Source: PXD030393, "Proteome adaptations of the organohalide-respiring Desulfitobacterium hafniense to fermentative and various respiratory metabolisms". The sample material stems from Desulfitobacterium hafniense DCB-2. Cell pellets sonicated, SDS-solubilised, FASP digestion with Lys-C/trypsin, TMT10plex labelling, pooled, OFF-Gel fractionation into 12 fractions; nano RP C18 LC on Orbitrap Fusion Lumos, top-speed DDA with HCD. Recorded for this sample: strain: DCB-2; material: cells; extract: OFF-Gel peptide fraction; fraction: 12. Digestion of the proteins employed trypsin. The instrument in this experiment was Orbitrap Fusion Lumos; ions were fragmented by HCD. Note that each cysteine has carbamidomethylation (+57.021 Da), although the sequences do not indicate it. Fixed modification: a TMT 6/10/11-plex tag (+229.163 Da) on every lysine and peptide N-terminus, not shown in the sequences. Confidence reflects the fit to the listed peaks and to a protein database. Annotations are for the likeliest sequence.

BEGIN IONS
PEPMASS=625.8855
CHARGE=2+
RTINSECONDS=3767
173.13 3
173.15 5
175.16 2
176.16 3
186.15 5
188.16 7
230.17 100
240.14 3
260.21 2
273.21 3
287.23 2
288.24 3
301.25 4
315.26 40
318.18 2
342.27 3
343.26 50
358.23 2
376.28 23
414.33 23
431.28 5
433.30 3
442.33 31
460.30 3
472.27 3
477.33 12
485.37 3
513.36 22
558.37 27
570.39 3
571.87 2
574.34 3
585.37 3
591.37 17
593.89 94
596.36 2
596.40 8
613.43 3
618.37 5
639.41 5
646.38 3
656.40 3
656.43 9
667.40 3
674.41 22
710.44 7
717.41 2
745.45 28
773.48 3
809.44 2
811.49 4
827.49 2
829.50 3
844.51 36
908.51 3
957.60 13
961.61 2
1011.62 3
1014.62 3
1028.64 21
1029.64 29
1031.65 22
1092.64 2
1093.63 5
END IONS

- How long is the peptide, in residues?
  The peptide has 7 residues.

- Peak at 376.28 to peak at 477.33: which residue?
  The gap comes to 101.05. The residue that fits is threonine (T), residue mass 101.05.

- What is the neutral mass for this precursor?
  1249.756 Da; that is (m/z − 1.00728) times 2.

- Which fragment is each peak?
  - y1, 376.28
- y2, 477.33
- y3, 591.37
- y5, 809.44
- y6, 908.51
- b1, 343.26
- b2, 442.33
- b3, 513.36
- y2-NH3, 460.30
- y3-NH3, 574.34
- y4-CH4SO, 674.41
- y5-CH4SO, 745.45
- y6-CH4SO, 844.51
- b4-CH4SO, 596.40
- b5-CH4SO, 710.44
- b6-CH4SO, 811.49
- a1, 315.26
- a2, 414.33
- a3, 485.37
- precursor-CH4SO^2, 593.89
- cleaved tag, 230.17

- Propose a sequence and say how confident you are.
  IVAM(ox)NTK
Est. probability: 99%

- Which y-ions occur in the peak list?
  y1, y2, y3, y5 and y6.